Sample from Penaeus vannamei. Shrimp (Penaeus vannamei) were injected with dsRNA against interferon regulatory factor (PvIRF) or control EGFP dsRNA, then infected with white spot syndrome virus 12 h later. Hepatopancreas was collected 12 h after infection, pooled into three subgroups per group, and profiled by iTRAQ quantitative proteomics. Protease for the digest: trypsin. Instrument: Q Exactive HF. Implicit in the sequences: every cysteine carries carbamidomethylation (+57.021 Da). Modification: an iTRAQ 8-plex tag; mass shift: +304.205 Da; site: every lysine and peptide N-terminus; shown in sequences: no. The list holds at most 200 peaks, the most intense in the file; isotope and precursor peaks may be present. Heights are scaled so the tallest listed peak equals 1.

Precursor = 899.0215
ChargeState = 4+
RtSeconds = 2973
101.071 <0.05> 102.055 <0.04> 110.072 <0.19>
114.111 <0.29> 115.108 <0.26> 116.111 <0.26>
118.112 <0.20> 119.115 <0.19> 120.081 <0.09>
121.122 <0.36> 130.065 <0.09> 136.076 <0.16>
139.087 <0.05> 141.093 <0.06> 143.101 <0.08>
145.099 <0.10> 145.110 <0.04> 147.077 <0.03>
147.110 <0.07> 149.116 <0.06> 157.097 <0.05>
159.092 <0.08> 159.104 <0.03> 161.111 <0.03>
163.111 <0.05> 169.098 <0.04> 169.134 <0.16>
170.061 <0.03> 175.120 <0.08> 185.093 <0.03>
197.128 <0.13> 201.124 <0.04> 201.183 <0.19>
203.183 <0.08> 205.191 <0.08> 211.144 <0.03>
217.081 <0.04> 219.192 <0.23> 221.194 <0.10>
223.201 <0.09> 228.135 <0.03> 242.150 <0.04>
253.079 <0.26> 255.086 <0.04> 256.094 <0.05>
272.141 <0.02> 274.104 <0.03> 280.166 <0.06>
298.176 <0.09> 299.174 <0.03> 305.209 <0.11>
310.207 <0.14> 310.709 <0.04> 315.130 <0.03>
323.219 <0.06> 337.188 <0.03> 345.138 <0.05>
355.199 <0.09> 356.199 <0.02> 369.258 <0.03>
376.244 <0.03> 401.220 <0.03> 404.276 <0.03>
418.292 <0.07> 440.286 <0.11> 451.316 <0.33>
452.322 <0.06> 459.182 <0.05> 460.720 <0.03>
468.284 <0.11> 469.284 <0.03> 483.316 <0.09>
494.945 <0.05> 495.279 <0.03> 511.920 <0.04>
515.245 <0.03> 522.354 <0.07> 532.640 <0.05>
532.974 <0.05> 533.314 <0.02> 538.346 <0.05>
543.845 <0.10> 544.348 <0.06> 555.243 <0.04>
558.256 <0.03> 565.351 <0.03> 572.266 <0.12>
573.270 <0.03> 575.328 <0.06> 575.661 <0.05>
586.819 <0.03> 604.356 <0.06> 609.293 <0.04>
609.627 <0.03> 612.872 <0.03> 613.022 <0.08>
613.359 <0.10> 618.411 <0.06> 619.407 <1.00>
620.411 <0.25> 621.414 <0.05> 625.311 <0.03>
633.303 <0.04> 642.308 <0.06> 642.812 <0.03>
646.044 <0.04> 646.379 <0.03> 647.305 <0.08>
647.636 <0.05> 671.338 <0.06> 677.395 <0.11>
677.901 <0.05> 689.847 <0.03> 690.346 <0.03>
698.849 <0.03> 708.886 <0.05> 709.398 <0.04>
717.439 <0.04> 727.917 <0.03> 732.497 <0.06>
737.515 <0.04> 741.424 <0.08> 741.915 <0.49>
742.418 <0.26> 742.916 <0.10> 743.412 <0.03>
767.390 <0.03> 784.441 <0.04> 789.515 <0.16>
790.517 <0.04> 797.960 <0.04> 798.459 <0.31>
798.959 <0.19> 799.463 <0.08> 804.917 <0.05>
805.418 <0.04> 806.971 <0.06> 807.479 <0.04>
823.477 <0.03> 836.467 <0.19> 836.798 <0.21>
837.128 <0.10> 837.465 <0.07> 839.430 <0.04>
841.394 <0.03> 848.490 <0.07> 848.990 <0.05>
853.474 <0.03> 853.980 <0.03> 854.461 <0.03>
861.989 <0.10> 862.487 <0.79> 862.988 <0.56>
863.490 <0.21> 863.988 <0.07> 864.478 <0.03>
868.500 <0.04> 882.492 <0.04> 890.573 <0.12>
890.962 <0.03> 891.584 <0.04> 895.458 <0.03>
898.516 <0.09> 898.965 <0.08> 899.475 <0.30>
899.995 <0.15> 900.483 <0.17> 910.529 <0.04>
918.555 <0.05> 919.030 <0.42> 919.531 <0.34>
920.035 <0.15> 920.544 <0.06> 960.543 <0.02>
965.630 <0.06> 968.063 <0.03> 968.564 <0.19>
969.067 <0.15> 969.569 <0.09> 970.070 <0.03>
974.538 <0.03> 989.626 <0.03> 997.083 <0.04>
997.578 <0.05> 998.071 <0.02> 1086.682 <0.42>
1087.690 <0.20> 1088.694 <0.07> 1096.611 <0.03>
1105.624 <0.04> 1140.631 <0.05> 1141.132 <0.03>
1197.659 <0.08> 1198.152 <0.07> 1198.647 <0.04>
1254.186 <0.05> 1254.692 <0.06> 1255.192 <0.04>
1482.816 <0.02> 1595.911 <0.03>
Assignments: 451.32 (y1 +K), 522.35 (y2 +A), 619.41 (y3 +P), 310.21 (y3++), 732.50 (y4 +L), 789.52 (y5 +G), 890.57 (y6 +T), 989.63 (y7 +V), 1086.68 (y8 +P), 543.85 (y8++), 737.52 (b1 +K), 369.26 (b1++), 965.63 (b3 +ID), 483.32 (b3++), 612.87 (b6++ +TSA), 677.40 (b7++ +E), 1482.82 (b8 +E), 741.92 (b8++), 1595.91 (b9 +I), 798.46 (b9++), 862.49 (b10++ +Q), 919.03 (b11++ +L), 968.56 (b12++ +V), 997.08 (b13++ +G), 1140.63 (b16++ +SEA), 1197.66 (b17++ +N), 1254.19 (b18++ +L), 604.36 (b6-NH3++), 853.47 (b10-H2O++), 910.53 (b11-NH3++), 1096.61 (b15-NH3++), 157.10 (int VG), 169.10 (int PA), 169.13 (int PV-CO), 197.13 (int PV), 201.12 (int VT), 211.14 (int LP), 217.08 (int DT), 228.14 (int NL), 242.15 (int IQ), 256.09 (int GSE-H2O), 274.10 (int GSE), 280.17 (int PVT-H2O), 298.18 (int PVT), 299.17 (int ANL), 315.13 (int EAN), 345.14 (int GSEA), 355.20 (int PVTG), 468.28 (int PVTGL), 101.07 (immonium Q), 102.06 (immonium E), 114.11 (reporter ion), 115.11 (reporter ion), 116.11 (reporter ion), 118.11 (reporter ion), 119.12 (reporter ion), 121.12 (reporter ion), 310.71 (y3++ isotope), 356.20 (int PVTG isotope), 452.32 (y1 isotope), 469.28 (int PVTGL isotope), 544.35 (y8++ isotope), 620.41 (y3 isotope), 621.41 (y3 2nd isotope), 677.90 (b7++ isotope), 742.42 (b8++ isotope), 742.92 (b8++ 2nd isotope), 743.41 (b8++ 3rd isotope), 790.52 (y5 isotope), 798.96 (b9++ isotope), 799.46 (b9++ 2nd isotope), 853.98 (b10-H2O++ isotope), 862.99 (b10++ isotope), 863.49 (b10++ 2nd isotope), 863.99 (b10++ 3rd isotope), 891.58 (y6 isotope), 919.53 (b11++ isotope), 920.04 (b11++ 2nd isotope), 920.54 (b11++ 3rd isotope), 969.07 (b12++ isotope), 969.57 (b12++ 2nd isotope), 970.07 (b12++ 3rd isotope), 997.58 (b13++ isotope), 998.07 (b13++ 2nd isotope), 1087.69 (y8 isotope), 1088.69 (y8 2nd isotope), 1141.13 (b16++ isotope), 1198.15 (b17++ isotope), 1198.65 (b17++ 2nd isotope), 1254.69 (b18++ isotope), 1255.19 (b18++ 2nd isotope)
Proposed peptide: KIDTSAEEIQLVGSEANLPVTGLPAK
Estimated probability: 0.99
Mods: only the fixed ones; Formula: C138[13C]21H270N39[15N]3O50; Monoisotopic mass: 3592.0492 Da; Share of listed intensity explained: 63%; Backbone bonds with an ion: 20 of 25; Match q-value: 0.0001; Source protein: Twinfilin (C7M84_013451, A0A3R7M6G1); Protein's organism: Penaeus vannamei; Measured neutral mass: 3592.057 Da; Order not shown by the fragments: I2-D3, T4-A6, S14-A16